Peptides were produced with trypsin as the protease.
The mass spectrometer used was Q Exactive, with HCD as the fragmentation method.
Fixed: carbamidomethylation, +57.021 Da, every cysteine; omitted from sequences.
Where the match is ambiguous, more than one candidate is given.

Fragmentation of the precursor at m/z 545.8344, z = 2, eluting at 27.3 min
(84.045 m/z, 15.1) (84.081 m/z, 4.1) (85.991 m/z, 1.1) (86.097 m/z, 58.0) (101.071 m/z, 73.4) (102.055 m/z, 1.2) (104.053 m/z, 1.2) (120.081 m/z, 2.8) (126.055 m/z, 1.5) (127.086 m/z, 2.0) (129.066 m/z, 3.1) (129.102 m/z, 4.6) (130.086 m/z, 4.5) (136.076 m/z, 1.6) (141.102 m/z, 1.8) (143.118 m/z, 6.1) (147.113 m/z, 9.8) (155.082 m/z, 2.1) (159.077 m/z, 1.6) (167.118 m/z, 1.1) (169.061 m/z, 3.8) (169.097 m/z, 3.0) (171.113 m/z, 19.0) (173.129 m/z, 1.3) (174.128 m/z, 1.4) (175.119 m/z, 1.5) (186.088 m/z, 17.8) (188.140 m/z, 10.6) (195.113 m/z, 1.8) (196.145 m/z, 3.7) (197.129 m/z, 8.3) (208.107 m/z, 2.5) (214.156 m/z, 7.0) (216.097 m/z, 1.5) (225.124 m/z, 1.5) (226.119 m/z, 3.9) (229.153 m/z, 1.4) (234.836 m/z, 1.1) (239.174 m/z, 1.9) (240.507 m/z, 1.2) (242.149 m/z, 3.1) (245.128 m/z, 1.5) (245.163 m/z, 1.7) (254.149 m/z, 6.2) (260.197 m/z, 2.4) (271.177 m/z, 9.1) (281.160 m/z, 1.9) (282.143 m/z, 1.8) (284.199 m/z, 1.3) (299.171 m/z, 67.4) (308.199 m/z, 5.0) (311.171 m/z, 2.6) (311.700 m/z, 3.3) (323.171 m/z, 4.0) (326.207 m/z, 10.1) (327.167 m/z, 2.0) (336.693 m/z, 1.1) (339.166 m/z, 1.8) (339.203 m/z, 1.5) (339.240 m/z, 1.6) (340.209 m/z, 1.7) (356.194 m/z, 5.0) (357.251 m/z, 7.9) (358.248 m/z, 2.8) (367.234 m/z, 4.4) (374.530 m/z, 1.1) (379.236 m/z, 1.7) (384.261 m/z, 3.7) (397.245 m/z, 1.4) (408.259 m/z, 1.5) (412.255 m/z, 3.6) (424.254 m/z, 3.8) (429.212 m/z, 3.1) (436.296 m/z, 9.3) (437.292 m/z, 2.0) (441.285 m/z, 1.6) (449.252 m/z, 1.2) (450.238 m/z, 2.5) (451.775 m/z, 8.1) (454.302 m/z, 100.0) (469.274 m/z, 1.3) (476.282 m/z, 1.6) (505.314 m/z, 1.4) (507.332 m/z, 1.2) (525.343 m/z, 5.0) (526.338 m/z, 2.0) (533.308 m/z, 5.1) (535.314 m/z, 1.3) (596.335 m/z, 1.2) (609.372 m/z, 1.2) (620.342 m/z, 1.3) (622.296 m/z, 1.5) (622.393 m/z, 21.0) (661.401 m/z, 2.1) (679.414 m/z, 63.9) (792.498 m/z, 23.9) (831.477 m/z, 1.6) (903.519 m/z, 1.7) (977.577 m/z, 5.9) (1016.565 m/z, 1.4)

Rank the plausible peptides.
LGQIGPAPPLK
Confidence in the match: 99%

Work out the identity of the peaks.
imm Q-NH3 at 84.045; imm K-NH3 at 84.081; imm L/I at 86.097; imm Q at 101.071; int(GP-CO) at 127.086; y(1)-H2O at 129.102; y(1)-NH3 at 130.086; int(PA-CO) at 141.102; a(2) at 143.118; y(1) at 147.113; int(GP) at 155.082; int(PP-CO) at 167.118; int(PA) at 169.097; b(2) at 171.113; int(GQ) at 186.088; int(PP) at 195.113; int(QI-CO) at 214.156; int(GPA) at 226.119; int(QI) at 242.149; y(2) at 260.197; a(3) at 271.177; b(3)-H2O at 281.160; b(3)-NH3 at 282.143; b(3) at 299.171; int(PPL) at 308.199; y(6)++ at 311.700; int(GPAP) at 323.171; int(IGPA) at 339.203; y(3)-H2O at 339.240; y(7)++ at 340.209; int(GQIG) at 356.194; y(3) at 357.251; int(APPL) at 379.236; a(4) at 384.261; b(4) at 412.255; a(5) at 441.285; y(4) at 454.302; b(5) at 469.274; y(5) at 525.343; b(7)-NH3 at 620.342; y(6) at 622.393; y(7) at 679.414; y(8) at 792.498; b(9) at 831.477; y(10) at 977.577

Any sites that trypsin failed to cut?
It has none.

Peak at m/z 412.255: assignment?
Ion b(4) is the peak at m/z 412.255: the first 4 residues (LGQI), charge 1+.

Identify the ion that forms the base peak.
m/z 454.302 represents y(4), namely the last 4 residues (PPLK), charge 1+.